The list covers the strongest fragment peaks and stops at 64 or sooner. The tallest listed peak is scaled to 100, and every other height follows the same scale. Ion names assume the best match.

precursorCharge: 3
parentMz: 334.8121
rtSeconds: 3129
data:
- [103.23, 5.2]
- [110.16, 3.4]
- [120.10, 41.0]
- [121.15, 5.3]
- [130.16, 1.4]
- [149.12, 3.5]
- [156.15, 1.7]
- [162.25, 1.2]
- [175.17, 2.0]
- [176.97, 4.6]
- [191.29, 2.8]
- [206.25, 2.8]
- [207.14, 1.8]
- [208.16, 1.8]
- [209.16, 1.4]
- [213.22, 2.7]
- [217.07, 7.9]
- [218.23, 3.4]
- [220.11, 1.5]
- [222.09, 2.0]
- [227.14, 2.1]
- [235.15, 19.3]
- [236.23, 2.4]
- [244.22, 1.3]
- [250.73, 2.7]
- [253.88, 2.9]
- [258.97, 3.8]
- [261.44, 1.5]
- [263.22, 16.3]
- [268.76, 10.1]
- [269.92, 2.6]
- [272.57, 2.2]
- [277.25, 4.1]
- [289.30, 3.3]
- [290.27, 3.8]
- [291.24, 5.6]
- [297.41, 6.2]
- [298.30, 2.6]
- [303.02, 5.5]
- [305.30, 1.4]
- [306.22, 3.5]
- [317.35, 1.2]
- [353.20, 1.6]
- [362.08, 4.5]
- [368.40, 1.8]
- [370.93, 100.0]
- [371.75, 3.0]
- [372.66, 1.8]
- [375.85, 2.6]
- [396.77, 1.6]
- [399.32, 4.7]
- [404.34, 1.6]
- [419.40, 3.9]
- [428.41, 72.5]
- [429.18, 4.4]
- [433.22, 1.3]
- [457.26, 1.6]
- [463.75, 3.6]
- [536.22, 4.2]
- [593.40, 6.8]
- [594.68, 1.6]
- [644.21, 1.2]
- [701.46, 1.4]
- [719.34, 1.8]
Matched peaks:
- 213.22: y2 +GH
- 399.32: y3 +W
- 536.22: y4 +H
- 268.76: y4 2+
- 593.40: y5 +G
- 297.41: y5 2+
- 370.93: y6 2+ +F
- 428.41: y7 2+ +D
- 263.22: b2 +FD
- 235.15: a2
- 110.16: H immonium
- 120.10: F immonium
Putative peptide: FDFGHWGH (0.99)
Monoisotopic mass: 1001.4144 Da; Explained intensity: 67%; Cleavages seen: 6 of 7; Termini: one end was not made by the enzyme; Residues whose order the peaks leave open: G7-H8

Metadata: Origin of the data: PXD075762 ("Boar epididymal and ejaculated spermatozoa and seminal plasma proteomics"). Origin (species): Sus scrofa domesticus. Cleavage enzyme: trypsin. Measured on LTQ Orbitrap Velos (CID). Fragment masses are of low resolution, good to about 0.5 m/z.